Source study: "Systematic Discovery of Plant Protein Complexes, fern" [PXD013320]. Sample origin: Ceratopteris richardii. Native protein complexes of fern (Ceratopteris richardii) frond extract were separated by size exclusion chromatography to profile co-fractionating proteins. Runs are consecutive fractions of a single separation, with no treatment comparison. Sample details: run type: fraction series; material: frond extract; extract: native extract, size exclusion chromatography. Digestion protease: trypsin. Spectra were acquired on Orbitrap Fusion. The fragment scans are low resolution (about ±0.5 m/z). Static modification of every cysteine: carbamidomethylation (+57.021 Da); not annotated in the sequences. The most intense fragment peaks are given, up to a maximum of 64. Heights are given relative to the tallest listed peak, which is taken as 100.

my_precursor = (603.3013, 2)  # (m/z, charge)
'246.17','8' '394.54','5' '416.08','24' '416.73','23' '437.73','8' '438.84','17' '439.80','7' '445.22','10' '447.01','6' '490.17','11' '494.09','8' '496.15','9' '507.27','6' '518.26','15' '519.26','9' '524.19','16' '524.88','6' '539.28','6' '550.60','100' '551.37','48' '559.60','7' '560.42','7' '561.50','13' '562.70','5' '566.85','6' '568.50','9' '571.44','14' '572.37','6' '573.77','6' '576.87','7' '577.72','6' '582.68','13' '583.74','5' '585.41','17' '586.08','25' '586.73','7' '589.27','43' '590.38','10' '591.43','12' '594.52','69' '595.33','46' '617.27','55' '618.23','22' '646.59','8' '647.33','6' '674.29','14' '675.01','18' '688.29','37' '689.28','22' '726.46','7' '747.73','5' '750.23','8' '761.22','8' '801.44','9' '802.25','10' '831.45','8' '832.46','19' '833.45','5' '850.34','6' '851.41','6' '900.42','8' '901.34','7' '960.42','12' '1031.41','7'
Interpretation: ASM[+15.9949]VLAGDAQAR (secure, 99%)
PTMs: oxidation on M3; Error: +0.9 ppm; Bonds covered: 9 of 11; Protein: E1 ubiquitin-activating enzyme (KP509_34G062100, A0A8T2QLB2); Stretches of unproven order: A1-S2, G7-D8
Peak labels: 246.17 (y2); 445.22 (y4); 490.17 (a5); 518.26 (b5); 524.19 (y10 2+); 589.27 (b6); 590.38 (b6 13C); 594.52 (p-H2O 2+); 617.27 (y6); 618.23 (y6 13C); 688.29 (y7); 761.22 (b8); 801.44 (y8); 832.46 (b9); 833.45 (b9 13C); 900.42 (y9); 960.42 (b10); 1031.41 (b11)